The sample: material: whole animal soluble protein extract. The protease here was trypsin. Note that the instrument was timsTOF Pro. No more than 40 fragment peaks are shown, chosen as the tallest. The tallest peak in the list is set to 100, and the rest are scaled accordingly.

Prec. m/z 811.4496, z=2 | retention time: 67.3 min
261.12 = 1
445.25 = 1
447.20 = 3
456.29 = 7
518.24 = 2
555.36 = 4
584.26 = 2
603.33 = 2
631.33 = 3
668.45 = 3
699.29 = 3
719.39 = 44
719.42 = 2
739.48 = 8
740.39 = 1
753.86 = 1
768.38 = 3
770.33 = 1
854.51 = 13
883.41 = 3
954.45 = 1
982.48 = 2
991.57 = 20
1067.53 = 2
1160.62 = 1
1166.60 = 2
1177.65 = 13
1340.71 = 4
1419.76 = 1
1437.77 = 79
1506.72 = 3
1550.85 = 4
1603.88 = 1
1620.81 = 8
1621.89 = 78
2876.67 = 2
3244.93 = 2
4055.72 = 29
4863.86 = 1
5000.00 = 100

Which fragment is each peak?
456.29 (y4), 555.36 (y5), 668.45 (y6), 739.48 (y7), 854.51 (y8), 991.57 (y9), 1177.65 (y10), 1340.71 (y11), 1437.77 (y12), 719.39 (y12++), 1550.85 (y13), 445.25 (b4), 631.33 (b5), 768.38 (b6), 883.41 (b7), 954.45 (b8), 1067.53 (b9), 1166.60 (b10), 1160.62 (y10-NH3), 1419.76 (y12-H2O), 603.33 (a5), 740.39 (a6), 1621.89 (precursor), 261.12 (internal PY), 447.20 (internal PYW), 584.26 (internal PYWH), 699.29 (internal PYWHD), 770.33 (internal PYWHDA)

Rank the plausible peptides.
ALPYWHDAIVPAIR (confidence 99%)

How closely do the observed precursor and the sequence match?
We calculate m/z 811.4461, so the error is +4.3 ppm.

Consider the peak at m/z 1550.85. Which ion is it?
Assignment for m/z 1550.85: y13, i.e. the last 13 residues (LPYWHDAIVPAIR), charge 1+.

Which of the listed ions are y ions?
y4, y5, y6, y7, y8, y9, y10, y11, y12 and y13.